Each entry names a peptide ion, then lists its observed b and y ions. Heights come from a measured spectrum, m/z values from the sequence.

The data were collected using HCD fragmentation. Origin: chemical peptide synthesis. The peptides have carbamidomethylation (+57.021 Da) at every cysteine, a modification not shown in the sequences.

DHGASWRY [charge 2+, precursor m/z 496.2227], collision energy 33
mz 182.081 abund 5.0 [y1]
mz 253.093 abund 73.0 [b2]
mz 310.115 abund 11.0 [b3]
mz 338.182 abund 2.0 [y2]
mz 381.152 abund 3.0 [b4]
mz 405.686 abund 9.0 [b7++]
mz 438.709 abund 26.0 [y7++]
mz 468.184 abund 2.0 [b5]
mz 524.262 abund 3.0 [y3]
mz 611.294 abund 11.0 [y4]
mz 682.331 abund 15.0 [y5]
mz 739.352 abund 100.0 [y6]

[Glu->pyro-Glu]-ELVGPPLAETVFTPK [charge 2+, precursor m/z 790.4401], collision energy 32
mz 147.113 abund 10.0 [y1]
mz 225.123 abund 2.0 [b2]
mz 244.166 abund 52.0 [y2]
mz 324.192 abund 26.0 [b3]
mz 345.213 abund 22.0 [y3]
mz 381.213 abund 33.0 [b4]
mz 411.224 abund 2.0 [y7++]
mz 478.266 abund 13.0 [b5]
mz 492.282 abund 11.0 [y4]
mz 551.811 abund 14.0 [y10++]
mz 575.319 abund 2.0 [b6]
mz 600.337 abund 100.0 [y11++]
mz 628.848 abund 3.0 [y12++]
mz 688.403 abund 4.0 [b7]
mz 692.398 abund 11.0 [y6]
mz 759.440 abund 4.0 [b8]
mz 821.440 abund 15.0 [y7]
mz 892.477 abund 33.0 [y8]
mz 1005.562 abund 11.0 [y9]
mz 1102.614 abund 52.0 [y10]
mz 1199.667 abund 12.0 [y11]
mz 1256.688 abund 6.0 [y12]

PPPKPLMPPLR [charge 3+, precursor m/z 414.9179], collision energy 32
mz 175.119 abund 15.0 [y1]
mz 195.113 abund 9.0 [b2]
mz 241.658 abund 23.0 [y4++]
mz 259.160 abund 4.0 [b5++]
mz 288.203 abund 2.0 [y2]
mz 315.702 abund 4.0 [b6++]
mz 381.223 abund 2.0 [b7++]
mz 385.256 abund 30.0 [y3]
mz 412.247 abund 5.0 [y7++]
mz 420.261 abund 9.0 [b4]
mz 476.294 abund 4.0 [y8++]
mz 482.309 abund 100.0 [y4]
mz 524.820 abund 2.0 [y9++]
mz 573.347 abund 22.0 [y10++]
mz 613.349 abund 19.0 [y5]
mz 630.397 abund 3.0 [b6]
mz 726.433 abund 5.0 [y6]
mz 761.438 abund 2.0 [b7]
mz 823.486 abund 30.0 [y7]
mz 951.581 abund 3.0 [y8]
mz 1048.634 abund 3.0 [y9]

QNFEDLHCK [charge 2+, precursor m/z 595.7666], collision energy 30
mz 147.113 abund 20.0 [y1]
mz 243.109 abund 23.0 [b2]
mz 307.143 abund 100.0 [y2]
mz 390.177 abund 9.0 [b3]
mz 401.182 abund 4.0 [y6++]
mz 444.202 abund 52.0 [y3]
mz 474.716 abund 28.0 [y7++]
mz 522.714 abund 8.0 [b8++]
mz 531.737 abund 4.0 [y8++]
mz 557.286 abund 49.0 [y4]
mz 672.313 abund 66.0 [y5]
mz 801.356 abund 61.0 [y6]
mz 948.424 abund 58.0 [y7]
mz 1044.420 abund 4.0 [b8]
mz 1062.467 abund 17.0 [y8]